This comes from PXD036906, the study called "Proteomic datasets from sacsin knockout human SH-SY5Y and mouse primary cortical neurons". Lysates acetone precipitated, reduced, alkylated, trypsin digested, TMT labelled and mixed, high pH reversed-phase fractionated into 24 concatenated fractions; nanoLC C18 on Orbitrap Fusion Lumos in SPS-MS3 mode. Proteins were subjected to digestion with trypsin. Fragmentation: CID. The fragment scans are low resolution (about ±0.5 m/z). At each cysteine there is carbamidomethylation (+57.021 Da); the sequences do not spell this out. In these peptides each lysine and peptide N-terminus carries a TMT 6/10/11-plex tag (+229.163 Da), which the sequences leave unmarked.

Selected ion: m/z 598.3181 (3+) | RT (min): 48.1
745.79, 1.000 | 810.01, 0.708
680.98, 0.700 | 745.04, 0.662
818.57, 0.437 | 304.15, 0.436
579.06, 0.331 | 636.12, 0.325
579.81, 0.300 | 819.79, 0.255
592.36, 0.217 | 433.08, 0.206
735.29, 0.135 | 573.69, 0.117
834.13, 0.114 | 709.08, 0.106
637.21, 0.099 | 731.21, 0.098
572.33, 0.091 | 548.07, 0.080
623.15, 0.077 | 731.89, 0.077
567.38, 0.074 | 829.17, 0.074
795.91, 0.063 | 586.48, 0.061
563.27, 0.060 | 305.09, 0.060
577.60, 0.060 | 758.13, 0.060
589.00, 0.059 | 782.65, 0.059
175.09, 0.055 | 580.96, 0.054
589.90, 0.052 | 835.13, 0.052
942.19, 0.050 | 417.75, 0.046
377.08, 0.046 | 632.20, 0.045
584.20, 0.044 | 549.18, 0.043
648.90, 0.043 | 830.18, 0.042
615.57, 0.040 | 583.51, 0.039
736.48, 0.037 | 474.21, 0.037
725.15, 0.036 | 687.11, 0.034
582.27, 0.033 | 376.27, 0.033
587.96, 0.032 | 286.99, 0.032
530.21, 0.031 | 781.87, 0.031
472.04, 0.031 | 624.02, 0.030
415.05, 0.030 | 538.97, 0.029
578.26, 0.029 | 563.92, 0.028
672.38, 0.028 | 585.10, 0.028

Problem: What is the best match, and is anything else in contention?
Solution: FSGDVVLAARDEER - secure

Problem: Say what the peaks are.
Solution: 175.09: y1, 304.15: y2, 377.08: b1, 433.08: y3, 548.07: y4, 579.06: y10^2+, 592.36: parent-H2O^3+, 636.12: b4, 637.21: b4 isotope, 680.98: b11^2+, 709.08: y13^2+, 735.29: b5, 736.48: b5 isotope, 745.79: b12^2+, 810.01: b13^2+, 834.13: b6, 835.13: b6 isotope

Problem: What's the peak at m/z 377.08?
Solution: What appears at m/z 377.08 is b1, namely the first residue (F), charge 1+.

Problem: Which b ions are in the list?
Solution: b1, b4, b5, b6, b11, b12 and b13.

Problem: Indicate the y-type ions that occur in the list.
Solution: y1, y2, y3, y4, y10 and y13.

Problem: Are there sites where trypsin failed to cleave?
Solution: The missed-cleavage count is 1, with no cut after R10.